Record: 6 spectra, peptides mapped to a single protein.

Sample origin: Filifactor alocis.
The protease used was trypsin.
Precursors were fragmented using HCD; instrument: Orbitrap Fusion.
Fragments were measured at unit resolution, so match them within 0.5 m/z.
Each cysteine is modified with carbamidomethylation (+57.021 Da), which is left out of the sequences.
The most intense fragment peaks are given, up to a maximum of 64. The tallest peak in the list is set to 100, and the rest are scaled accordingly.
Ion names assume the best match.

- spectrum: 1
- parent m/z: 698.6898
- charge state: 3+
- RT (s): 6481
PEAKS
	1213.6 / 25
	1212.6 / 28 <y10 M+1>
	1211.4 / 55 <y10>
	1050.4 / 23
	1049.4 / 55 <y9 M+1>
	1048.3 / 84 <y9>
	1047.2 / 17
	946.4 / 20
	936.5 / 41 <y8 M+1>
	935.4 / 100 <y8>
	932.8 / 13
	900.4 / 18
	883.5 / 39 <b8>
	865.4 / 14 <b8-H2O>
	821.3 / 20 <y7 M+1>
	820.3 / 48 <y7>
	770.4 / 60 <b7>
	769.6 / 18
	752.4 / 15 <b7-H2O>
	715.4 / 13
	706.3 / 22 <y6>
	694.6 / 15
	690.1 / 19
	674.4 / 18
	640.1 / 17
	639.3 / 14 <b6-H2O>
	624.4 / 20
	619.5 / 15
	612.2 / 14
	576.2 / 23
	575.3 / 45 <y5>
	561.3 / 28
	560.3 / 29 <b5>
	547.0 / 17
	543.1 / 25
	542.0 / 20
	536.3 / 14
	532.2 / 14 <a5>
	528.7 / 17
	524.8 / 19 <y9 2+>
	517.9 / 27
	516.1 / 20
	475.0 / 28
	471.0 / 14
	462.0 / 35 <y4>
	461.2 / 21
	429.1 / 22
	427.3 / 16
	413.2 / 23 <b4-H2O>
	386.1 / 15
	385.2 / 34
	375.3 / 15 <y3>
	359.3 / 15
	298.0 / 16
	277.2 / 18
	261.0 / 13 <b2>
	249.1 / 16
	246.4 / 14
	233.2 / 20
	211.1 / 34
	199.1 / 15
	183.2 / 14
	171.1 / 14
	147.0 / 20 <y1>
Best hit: EMGLEPIIYLDNMISDIK
Probability correct: 99%

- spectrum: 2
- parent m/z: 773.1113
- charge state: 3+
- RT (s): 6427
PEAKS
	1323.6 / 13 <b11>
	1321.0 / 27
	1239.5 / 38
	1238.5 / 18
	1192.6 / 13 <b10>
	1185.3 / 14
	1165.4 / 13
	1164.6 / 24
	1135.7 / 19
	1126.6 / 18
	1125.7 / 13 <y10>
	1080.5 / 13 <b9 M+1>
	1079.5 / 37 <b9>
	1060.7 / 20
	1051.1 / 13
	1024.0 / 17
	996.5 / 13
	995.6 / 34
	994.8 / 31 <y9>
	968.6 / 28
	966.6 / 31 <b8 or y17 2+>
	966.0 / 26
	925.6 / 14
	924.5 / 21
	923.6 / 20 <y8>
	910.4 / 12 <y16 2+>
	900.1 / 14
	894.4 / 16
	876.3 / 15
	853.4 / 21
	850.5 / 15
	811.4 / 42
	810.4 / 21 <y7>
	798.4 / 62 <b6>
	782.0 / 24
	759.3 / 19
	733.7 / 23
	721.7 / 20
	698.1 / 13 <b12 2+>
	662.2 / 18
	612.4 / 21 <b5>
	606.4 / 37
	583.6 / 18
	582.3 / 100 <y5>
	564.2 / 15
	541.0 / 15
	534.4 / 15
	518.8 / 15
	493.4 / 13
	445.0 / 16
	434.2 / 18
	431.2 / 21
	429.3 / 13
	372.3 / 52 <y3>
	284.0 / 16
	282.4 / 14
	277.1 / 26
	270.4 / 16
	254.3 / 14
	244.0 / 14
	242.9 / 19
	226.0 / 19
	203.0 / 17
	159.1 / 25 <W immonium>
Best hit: FHTIIWPALLMALDLPLPQK
Probability correct: 99%

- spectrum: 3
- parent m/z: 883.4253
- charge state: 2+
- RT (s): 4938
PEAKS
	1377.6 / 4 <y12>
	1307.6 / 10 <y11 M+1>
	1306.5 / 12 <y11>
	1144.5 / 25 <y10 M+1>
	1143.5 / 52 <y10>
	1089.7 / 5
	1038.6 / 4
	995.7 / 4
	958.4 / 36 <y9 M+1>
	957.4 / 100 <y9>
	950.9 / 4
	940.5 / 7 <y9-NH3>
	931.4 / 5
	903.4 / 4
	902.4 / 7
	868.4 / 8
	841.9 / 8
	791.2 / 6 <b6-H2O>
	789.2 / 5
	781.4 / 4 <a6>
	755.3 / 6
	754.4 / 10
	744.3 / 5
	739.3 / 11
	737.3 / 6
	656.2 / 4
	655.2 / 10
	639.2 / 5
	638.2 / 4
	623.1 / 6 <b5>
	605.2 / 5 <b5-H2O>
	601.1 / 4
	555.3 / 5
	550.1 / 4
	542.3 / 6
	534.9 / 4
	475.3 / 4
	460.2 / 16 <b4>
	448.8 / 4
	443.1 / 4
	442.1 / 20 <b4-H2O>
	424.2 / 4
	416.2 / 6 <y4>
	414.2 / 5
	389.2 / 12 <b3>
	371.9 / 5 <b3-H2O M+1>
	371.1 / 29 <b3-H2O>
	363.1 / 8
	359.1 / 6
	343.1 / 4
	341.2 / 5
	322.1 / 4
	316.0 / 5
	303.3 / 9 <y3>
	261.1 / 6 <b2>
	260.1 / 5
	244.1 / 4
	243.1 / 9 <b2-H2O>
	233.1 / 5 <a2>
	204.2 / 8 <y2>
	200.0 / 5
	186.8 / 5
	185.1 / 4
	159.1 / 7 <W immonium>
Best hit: EMQAYWPANMQIVGK
Probability correct: 99%

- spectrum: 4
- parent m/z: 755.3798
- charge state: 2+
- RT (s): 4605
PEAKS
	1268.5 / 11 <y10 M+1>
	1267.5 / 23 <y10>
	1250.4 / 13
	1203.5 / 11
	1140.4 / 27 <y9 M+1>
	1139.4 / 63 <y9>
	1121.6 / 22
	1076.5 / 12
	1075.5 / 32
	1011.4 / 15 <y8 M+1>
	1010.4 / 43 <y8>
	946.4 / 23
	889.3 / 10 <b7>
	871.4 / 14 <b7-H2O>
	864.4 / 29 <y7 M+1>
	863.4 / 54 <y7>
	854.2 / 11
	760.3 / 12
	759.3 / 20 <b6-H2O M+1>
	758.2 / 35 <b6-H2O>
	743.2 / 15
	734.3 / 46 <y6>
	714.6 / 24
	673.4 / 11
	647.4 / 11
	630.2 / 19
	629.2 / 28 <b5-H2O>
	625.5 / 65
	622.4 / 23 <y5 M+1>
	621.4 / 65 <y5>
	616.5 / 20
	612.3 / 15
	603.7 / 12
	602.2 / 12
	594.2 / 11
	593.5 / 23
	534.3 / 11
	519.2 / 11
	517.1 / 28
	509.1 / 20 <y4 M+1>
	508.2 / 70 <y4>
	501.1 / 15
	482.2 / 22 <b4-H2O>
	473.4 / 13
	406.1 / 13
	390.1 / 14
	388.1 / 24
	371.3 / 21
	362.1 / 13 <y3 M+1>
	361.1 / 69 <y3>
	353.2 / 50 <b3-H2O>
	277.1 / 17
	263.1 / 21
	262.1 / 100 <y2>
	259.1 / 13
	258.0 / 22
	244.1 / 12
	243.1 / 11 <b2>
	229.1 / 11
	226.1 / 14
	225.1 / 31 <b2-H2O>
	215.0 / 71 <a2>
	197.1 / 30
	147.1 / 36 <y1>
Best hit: ELQEM(ox)ELLFVDK
Probability correct: 99%

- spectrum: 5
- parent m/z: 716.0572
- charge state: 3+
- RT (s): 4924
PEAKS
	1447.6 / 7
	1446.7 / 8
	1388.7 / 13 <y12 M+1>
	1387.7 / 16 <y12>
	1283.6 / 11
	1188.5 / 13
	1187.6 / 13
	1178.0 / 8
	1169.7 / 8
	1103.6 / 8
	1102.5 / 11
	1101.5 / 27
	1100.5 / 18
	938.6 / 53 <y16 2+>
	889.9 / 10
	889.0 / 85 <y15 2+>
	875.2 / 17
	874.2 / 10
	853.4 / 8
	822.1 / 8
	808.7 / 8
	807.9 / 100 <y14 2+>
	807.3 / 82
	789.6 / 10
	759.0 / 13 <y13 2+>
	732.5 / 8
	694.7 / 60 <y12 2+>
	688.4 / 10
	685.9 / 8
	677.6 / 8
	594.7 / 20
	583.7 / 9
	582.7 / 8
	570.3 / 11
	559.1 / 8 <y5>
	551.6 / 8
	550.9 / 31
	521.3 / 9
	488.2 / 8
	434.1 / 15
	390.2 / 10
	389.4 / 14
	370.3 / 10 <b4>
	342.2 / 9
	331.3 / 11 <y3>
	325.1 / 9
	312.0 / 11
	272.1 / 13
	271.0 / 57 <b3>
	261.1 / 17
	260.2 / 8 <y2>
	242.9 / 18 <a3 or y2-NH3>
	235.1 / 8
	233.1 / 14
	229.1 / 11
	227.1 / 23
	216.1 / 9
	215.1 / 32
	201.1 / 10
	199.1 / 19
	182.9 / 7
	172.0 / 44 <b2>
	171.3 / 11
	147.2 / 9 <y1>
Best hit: GNVVYPEPIIERYGIDALK
Probability correct: 99%

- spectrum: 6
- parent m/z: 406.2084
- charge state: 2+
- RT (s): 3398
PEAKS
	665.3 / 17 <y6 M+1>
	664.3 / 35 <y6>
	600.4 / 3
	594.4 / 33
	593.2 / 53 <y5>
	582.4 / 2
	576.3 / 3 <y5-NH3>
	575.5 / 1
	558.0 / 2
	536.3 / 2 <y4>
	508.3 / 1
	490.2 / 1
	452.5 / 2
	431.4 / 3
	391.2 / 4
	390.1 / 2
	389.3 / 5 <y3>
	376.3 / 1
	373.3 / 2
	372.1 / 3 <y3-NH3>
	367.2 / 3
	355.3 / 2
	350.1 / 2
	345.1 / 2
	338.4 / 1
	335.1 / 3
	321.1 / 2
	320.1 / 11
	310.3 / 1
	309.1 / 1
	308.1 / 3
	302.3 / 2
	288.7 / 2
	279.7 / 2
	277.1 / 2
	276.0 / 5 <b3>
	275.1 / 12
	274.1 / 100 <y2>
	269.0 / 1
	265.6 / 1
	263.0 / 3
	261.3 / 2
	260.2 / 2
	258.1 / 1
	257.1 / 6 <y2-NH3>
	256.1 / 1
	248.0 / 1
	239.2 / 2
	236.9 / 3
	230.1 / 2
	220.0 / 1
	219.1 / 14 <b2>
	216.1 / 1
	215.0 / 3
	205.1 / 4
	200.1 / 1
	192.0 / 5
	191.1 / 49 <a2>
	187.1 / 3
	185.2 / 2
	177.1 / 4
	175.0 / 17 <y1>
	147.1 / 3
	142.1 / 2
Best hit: FAGFDVR
Probability correct: 99%

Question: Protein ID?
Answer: Methionine--tRNA ligase (metG, D6GRZ5).

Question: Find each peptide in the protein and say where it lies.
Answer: FAGFDVR (39-45), EMGLEPIIYLDNMISDIK (63-80), EMQAYWPANMQIVGK (246-260), FHTIIWPALLMALDLPLPQK (265-284), GNVVYPEPIIERYGIDALK (303-321), ELQEMELLFVDK (513-524).

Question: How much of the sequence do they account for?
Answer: That is 91 of 642 residues, so 14%.